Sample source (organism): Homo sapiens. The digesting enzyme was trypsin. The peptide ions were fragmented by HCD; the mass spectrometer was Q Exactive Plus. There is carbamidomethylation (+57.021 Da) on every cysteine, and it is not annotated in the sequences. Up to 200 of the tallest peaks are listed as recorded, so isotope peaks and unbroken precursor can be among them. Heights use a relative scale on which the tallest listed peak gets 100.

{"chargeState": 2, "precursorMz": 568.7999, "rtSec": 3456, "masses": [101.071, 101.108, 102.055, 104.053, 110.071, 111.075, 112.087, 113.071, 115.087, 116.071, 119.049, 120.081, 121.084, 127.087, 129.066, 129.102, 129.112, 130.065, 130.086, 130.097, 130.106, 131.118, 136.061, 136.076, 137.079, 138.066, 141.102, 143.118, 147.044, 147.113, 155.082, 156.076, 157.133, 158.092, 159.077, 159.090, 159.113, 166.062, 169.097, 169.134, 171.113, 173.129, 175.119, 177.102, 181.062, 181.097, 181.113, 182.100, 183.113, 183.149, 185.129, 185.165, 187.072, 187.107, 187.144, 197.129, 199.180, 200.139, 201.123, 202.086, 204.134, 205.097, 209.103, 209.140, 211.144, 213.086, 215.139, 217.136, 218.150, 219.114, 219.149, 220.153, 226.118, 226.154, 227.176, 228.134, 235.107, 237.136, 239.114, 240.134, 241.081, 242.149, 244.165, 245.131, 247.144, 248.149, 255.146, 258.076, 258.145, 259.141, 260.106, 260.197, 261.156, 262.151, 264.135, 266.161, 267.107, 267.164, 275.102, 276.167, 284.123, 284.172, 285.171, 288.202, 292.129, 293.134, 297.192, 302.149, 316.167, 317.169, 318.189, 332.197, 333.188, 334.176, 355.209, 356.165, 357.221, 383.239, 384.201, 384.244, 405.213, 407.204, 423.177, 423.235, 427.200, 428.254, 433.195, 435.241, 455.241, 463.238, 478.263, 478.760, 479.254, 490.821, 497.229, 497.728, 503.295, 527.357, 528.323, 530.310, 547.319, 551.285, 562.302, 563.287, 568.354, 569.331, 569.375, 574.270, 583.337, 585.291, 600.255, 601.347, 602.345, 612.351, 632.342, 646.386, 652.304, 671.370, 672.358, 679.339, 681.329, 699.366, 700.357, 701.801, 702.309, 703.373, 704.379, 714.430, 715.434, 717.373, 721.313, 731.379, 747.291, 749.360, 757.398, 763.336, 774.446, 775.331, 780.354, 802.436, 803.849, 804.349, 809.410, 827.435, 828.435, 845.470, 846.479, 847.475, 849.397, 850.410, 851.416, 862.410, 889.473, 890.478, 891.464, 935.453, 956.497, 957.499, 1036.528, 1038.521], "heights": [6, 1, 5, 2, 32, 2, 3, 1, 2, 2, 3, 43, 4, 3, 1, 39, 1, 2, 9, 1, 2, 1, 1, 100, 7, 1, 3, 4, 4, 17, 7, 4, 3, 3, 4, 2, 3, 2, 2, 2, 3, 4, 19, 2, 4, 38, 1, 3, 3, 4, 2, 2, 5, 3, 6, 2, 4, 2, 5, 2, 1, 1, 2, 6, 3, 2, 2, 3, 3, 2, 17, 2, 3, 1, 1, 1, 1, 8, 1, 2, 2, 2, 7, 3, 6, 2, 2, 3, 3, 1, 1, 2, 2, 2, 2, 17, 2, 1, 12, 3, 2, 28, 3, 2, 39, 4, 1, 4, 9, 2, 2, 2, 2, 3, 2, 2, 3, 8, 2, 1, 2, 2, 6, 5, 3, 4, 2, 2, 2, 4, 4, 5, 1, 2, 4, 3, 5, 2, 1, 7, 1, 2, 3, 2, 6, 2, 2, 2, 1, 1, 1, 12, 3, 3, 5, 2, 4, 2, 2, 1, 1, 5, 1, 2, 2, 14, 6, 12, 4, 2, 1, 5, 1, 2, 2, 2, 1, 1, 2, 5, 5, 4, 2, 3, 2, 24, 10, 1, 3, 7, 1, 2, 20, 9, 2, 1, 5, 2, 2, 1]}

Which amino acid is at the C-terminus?
Lysine, symbol K.

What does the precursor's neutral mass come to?
(m/z − 1.00728) × 2 = 1135.585 Da.

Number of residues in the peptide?
A total of 9 residues.

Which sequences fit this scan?
- YQMLAFVHK, almost certain

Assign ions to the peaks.
147.11 -> y1, 284.17 -> y2, 383.24 -> y3, 530.31 -> y4, 601.35 -> y5, 714.43 -> y6, 845.47 -> y7, 423.24 -> y7^2, 292.13 -> b2, 129.10 -> y1-H2O, 130.09 -> y1-NH3, 266.16 -> y2-H2O, 956.50 -> y8-NH3, 478.76 -> y8-NH3^2, 275.10 -> b2-NH3, 264.14 -> a2, 157.13 -> int. LA-CO, 185.13 -> int. LA, 209.14 -> int. VH-CO, 217.14 -> int. ML-CO, 219.11 -> int. AF, 219.15 -> int. FV-CO, 237.14 -> int. VH, 245.13 -> int. ML, 247.14 -> int. FV, 260.11 -> int. QM, 316.17 -> int. MLA, 332.20 -> int. LAF, 384.20 -> int. FVH, 455.24 -> int. AFVH, 463.24 -> int. MLAF, 101.07 -> Q immonium, 101.11 -> K immonium, 104.05 -> M immonium, 110.07 -> H immonium, 120.08 -> F immonium, 136.08 -> Y immonium, 111.08 -> H immonium M+1, 121.08 -> F immonium M+1, 137.08 -> Y immonium M+1, 220.15 -> int. FV-CO M+1, 248.15 -> int. FV M+1, 267.16 -> y2-H2O M+1, 293.13 -> b2 M+1, 317.17 -> int. MLA M+1, 384.24 -> y3 M+1, 602.35 -> y5 M+1, 715.43 -> y6 M+1, 846.48 -> y7 M+1, 847.48 -> y7 M+2, 957.50 -> y8-NH3 M+1

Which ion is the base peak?
Assignment for m/z 136.076: Y immonium, i.e. the immonium ion of tyrosine.

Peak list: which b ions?
b2.

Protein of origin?
ARF GTPase-activating protein GIT1 (GIT1, Q9Y2X7), residues 111 to 119.

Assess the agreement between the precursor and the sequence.
Error +0.4 ppm vs. calculated m/z 568.7997.